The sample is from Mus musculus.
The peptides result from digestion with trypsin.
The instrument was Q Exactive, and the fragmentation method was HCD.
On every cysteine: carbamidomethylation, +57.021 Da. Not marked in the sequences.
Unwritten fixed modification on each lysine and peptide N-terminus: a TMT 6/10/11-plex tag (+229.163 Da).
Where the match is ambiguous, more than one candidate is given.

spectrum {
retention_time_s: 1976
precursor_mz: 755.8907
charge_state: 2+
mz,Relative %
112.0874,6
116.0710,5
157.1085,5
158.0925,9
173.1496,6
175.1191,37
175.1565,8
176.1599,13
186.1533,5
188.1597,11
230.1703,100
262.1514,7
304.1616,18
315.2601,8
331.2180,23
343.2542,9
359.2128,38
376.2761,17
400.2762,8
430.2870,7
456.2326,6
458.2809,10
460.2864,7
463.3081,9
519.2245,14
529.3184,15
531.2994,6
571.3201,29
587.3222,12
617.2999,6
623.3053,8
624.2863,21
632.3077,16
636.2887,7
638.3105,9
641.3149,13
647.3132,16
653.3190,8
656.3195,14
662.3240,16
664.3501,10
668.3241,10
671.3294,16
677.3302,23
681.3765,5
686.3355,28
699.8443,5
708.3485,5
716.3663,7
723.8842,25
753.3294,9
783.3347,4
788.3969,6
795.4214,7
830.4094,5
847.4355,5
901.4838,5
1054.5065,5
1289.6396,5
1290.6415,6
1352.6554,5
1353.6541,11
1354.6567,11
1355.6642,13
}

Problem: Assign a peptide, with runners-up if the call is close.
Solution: EVEENW(+31.99)SK, probability 0.90

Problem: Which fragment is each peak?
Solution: 230.1703 -> cleaved tag, 331.2180 -> a(1), 359.2128 -> b(1), 376.2761 -> y(1), 430.2870 -> a(2), 458.2809 -> b(2), 463.3081 -> y(2), 587.3222 -> b(3), 664.3501 -> y(3)-NH3, 681.3765 -> y(3), 716.3663 -> b(4), 795.4214 -> y(4), 830.4094 -> b(5)

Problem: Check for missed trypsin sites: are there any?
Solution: Missed cleavages: none.

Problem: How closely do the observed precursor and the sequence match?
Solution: theoretical_mz=755.8931; error=-3.2 ppm.